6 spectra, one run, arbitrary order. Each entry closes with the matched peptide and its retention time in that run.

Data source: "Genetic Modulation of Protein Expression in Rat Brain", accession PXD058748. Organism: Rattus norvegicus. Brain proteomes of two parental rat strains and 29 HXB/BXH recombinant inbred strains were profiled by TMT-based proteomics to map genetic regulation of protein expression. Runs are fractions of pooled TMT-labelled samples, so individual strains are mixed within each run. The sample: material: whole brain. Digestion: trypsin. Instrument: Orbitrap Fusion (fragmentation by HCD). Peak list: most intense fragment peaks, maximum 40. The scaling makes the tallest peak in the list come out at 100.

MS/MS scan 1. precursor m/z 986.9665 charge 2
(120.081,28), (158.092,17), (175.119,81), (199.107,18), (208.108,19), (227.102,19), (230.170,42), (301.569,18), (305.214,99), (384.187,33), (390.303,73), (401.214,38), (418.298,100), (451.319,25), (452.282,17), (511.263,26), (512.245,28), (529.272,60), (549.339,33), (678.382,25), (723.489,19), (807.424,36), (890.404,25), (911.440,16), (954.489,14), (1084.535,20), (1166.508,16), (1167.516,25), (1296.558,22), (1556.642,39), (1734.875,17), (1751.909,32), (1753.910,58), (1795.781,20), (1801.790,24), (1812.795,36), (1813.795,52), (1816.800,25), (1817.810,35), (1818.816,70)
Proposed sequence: (+304.21)-IMEEFEMTEQPER - 99%
Peak assignments: 120.081 Imm-F, 158.092 y1-NH3+, 175.119 y1+, 199.107 int(PE-CO), 227.102 int(PE), 305.214 tag ion, 384.187 y3-NH3+, 390.303 a1+, 401.214 y3+, 418.298 b1+, 511.263 y4-H2O+, 512.245 y4-NH3+, 529.272 y4+, 549.339 b2+, 678.382 b3+, 807.424 b4+, 890.404 y7+, 954.489 b5+, 1166.508 y9+
tR = 64.8 min

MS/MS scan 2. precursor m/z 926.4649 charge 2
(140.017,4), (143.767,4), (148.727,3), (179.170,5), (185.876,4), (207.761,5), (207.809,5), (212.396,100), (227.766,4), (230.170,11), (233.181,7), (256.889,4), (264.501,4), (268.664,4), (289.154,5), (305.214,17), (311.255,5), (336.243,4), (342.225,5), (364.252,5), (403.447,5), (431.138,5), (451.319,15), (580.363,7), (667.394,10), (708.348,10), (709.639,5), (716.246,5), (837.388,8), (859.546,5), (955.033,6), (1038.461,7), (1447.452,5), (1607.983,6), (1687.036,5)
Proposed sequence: (+304.21)-SNSDESNFSEK(+304.21) - 99%
Peak assignments: 305.214 tag ion, 364.252 a1+, 451.319 y1+, 580.363 y2+, 667.394 y3+, 708.348 b4+, 837.388 b5+, 1038.461 b7+
tR = 18.8 min

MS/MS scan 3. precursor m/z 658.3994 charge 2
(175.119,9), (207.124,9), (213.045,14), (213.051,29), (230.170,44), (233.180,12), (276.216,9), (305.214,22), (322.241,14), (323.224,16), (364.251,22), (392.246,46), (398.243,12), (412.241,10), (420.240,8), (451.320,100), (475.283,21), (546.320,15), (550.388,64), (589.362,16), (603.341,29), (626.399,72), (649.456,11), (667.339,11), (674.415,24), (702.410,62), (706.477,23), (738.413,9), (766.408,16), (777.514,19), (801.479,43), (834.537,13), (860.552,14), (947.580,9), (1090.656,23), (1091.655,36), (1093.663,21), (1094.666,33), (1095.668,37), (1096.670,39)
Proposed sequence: (+304.21)-SM(+15.99)AGVVK(+304.21) - 99%
Peak assignments: 305.214 tag ion, 364.251 a1+, 392.246 b1+, 451.320 y1+, 475.283 b2-CH4SO+, 546.320 b3-CH4SO+, 550.388 y2+, 603.341 b4-CH4SO+, 626.399 parent-CH4SO++, 649.456 y3+, 667.339 b4+, 702.410 b5-CH4SO+, 706.477 y4+, 738.413 a5+, 766.408 b5+, 777.514 y5+, 801.479 b6-CH4SO+, 860.552 y6-CH4SO+
tR = 18.5 min

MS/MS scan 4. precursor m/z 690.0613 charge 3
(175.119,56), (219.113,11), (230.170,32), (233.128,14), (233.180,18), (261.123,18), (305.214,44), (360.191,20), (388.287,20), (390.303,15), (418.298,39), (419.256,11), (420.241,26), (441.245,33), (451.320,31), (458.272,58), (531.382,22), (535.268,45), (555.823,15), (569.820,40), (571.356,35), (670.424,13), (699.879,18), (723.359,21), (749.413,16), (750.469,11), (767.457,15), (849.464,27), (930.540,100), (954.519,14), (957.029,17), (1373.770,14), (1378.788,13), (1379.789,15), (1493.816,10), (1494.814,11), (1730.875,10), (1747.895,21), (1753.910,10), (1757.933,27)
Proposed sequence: (+304.21)-DDNGK(+304.21)PYVLPSVR - 99%
Peak assignments: 175.119 y1+, 233.128 int(PY-CO), 261.123 int(PY), 305.214 tag ion, 360.191 int(PYV), 420.241 b1+, 441.245 y4-NH3+, 458.272 y4+, 535.268 b2+, 569.820 b5++, 571.356 y5+, 670.424 y6+, 699.879 b7++, 749.413 b8++, 767.457 y11++, 930.540 y8+
tR = 42.7 min

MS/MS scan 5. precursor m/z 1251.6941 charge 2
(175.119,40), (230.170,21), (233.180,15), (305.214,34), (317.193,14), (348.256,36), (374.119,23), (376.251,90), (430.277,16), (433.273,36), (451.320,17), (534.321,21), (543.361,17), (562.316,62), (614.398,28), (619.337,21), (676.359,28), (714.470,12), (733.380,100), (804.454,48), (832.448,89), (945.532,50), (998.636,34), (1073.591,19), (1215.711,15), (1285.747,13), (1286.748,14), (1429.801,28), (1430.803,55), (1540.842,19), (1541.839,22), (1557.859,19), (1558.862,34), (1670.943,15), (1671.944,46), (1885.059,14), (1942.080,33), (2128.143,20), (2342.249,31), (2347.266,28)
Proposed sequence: (+304.21)-AGEGGGVIQGSASEATLVALLAAR - 99%
Peak assignments: 175.119 y1+, 305.214 tag ion, 317.193 y3+, 348.256 a1+, 376.251 b1+, 430.277 y4+, 433.273 b2+, 534.321 a3+, 543.361 y5+, 562.316 b3+, 614.398 y6+, 619.337 b4+, 676.359 b5+, 733.380 b6+, 804.454 a7+, 832.448 b7+, 945.532 b8+, 998.636 y10+, 1073.591 b9+, 1285.747 y13+, 1286.748 y13+ M+1, 1429.801 y15+, 1540.842 y16-NH3+, 1541.839 y16-NH3+ M+1, 1557.859 y16+, 1558.862 y16+ M+1, 1670.943 y17+
tR = 83.9 min

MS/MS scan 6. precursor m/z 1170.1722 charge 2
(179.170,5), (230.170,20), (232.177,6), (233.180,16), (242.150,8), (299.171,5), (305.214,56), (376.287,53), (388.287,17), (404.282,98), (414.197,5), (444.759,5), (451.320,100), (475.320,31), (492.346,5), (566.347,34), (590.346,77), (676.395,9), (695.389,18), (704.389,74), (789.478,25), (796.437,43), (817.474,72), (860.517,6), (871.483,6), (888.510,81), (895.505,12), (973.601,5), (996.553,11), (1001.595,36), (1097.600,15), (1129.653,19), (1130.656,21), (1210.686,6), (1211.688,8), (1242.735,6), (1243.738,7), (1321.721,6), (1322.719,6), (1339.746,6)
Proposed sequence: (+304.21)-VADNLAIQLTTVTEDK(+304.21) - 99%
Peak assignments: 242.150 int(IQ), 299.171 int(NLA), 305.214 tag ion, 376.287 a1+, 404.282 b1+, 414.197 int(ADNL), 451.320 y1+, 475.320 b2+, 566.347 y2+, 590.346 b3+, 676.395 a4+, 695.389 y3+, 704.389 b4+, 789.478 a5+, 796.437 y4+, 817.474 b5+, 860.517 a6+, 871.483 b6-NH3+, 888.510 b6+, 895.505 y5+, 973.601 a7+, 996.553 y6+, 1001.595 b7+, 1097.600 y7+, 1129.653 b8+, 1130.656 b8+ M+1, 1210.686 y8+, 1211.688 y8+ M+1, 1242.735 b9+, 1243.738 b9+ M+1, 1321.721 y9-NH3+, 1322.719 y9-NH3+ M+1
tR = 81.6 min